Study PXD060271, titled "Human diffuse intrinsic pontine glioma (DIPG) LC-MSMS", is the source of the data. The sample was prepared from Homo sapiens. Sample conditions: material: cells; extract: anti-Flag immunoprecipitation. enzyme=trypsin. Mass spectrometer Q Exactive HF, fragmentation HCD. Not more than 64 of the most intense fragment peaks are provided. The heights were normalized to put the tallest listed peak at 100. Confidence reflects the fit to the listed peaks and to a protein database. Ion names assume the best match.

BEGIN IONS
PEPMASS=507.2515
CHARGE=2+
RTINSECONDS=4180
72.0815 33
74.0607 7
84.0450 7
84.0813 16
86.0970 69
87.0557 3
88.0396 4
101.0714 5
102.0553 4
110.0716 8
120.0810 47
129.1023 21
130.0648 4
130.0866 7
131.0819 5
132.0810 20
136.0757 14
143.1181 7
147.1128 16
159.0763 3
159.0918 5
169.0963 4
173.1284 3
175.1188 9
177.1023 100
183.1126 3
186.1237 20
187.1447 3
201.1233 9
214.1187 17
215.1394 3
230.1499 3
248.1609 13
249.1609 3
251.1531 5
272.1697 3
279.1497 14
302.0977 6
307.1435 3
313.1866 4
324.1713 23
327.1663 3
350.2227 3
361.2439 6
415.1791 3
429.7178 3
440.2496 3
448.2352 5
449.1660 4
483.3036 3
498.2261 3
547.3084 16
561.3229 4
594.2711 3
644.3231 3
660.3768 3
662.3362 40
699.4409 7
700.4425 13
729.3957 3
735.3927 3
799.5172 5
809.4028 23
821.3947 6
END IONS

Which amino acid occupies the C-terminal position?
Lysine (K)

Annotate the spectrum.
immonium T	74.0607
immonium E-H2O	84.0450
immonium K-NH3	84.0813
immonium L/I	86.0970
immonium D	88.0396
immonium E	102.0553
immonium F	120.0810
y(1)-H2O	129.1023
y(1)-NH3	130.0866
y(1)	147.1128
a(1)	177.1023
internal-LT-CO	187.1447
internal-LT	215.1394
y(2)-H2O	230.1499
y(2)	248.1609
internal-DGE	302.0977
a(2)	324.1713
y(3)	361.2439
internal-DGEL	415.1791
internal-FDGE	449.1660
y(5)	547.3084
y(6)-H2O	644.3231
y(6)	662.3362
y(7)	809.4028

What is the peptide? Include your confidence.
1. (+57.02)-FFDGELTK 0.85

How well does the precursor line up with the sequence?
Calc. m/z 507.2506, error +1.9 ppm.

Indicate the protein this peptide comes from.
Glucosamine-6-phosphate deaminase 1 (GNPDA1, P46926), residues 173 to 180.

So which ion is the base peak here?
m/z 177.1023 corresponds to a(1), i.e. the first residue (F), charge 1+, minus CO.